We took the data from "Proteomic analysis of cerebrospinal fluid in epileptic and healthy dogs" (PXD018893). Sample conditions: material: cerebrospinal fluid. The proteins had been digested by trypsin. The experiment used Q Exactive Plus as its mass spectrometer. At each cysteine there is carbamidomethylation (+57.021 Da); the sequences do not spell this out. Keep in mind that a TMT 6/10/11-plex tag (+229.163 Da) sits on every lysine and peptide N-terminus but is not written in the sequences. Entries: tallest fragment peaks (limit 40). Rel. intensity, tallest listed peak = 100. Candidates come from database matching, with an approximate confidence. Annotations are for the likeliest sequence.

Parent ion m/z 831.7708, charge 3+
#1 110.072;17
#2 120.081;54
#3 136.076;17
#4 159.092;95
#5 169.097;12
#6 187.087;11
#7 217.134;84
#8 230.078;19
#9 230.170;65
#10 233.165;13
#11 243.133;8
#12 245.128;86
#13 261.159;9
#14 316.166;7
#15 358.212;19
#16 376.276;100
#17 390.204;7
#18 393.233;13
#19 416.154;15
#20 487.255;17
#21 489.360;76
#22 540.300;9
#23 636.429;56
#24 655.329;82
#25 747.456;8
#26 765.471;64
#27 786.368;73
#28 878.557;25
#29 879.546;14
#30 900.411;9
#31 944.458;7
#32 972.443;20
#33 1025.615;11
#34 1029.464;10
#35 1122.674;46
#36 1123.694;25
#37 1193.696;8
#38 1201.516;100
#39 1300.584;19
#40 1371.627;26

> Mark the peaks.
120.081 imm(F); 136.076 imm(Y); 159.092 imm(W); 169.097 int(AP); 217.134 int(PF-28); 230.078 int(GGD); 230.170 whole tag; 233.165 int(FI-28); 243.133 int(IE); 245.128 int(PF); 261.159 int(FI); 316.166 int(APF); 358.212 int(PFI); 376.276 y1; 390.204 int(FIE); 393.233 b1; 416.154 int(WGGD); 487.255 int(PFIE); 489.360 y2; 540.300 b2; 636.429 y3; 655.329 b3; 747.456 y4-18; 765.471 y4; 786.368 b4; 878.557 y5; 944.458 a5; 972.443 b5; 1025.615 y6; 1029.464 b6; 1122.674 y7; 1193.696 y8; 1201.516 b8; 1300.584 b9; 1371.627 b10

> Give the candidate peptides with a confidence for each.
YFDMWGGDVAPFIEFLK
ID confidence: very high

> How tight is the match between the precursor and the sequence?
Compared with the calculated m/z (831.7691), the error amounts to +2.0 ppm.

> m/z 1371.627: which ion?
The peak at m/z 1371.627 is b10: the first 10 residues (YFDMWGGDVA), charge 1+.